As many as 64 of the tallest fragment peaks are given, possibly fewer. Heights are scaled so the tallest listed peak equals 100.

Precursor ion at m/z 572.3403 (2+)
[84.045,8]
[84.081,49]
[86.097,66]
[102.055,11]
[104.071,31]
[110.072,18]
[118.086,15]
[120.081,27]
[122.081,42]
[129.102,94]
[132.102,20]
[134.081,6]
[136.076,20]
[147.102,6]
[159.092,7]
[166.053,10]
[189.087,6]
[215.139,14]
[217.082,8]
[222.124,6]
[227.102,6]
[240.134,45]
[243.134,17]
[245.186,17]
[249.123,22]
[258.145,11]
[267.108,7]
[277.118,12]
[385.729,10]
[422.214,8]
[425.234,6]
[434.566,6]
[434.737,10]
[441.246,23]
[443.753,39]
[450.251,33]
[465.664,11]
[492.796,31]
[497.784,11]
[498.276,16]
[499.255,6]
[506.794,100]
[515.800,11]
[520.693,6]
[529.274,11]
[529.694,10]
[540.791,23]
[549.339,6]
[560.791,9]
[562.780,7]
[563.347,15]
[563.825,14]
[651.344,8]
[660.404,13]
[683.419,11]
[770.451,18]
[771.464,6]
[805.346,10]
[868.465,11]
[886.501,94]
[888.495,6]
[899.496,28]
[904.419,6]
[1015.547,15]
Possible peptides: {"KERDLKEIL": "secure, 98%"}
Elemental formula: C50H90N14O16
Share of listed intensity explained: 39%
Bond coverage: 5 of 8
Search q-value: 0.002
Taxon: Homo sapiens
Observed mass: 1142.666 Da
Order taken from the database: K1-E2, R3-D4, L5-K6
Annotation: immonium E-H2O at 84.045, immonium K-NH3 at 84.081, immonium L/I at 86.097, immonium E at 102.055, y1 at 132.102, b2-H2O at 240.134, y2 at 245.186, b2 at 258.145, b6^2+ at 385.729, b7-H2O^2+ at 441.246, b7^2+ at 450.251, b8-H2O^2+ at 497.784, b8-NH3^2+ at 498.276, b8^2+ at 506.794, b4 at 529.274, precursor-NH3^2+ at 563.825, b6 at 770.451, b7 at 899.496

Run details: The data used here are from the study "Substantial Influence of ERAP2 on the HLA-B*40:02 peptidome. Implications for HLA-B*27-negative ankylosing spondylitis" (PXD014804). Material from Homo sapiens was analysed. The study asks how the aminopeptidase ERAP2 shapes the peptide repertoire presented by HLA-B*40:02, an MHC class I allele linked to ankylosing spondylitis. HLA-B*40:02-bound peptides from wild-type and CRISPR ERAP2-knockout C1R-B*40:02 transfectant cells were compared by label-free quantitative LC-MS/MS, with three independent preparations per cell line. Conditions of this sample: strain: HMy2.C1R transfected with HLA-B*40:02; material: B lymphoblastoid cells; extract: HLA class I-bound peptides (W6/32 immunoaffinity, acid elution). Measurement was carried out with no protease digestion. Spectra were acquired by HCD fragmentation; the instrument was Q Exactive.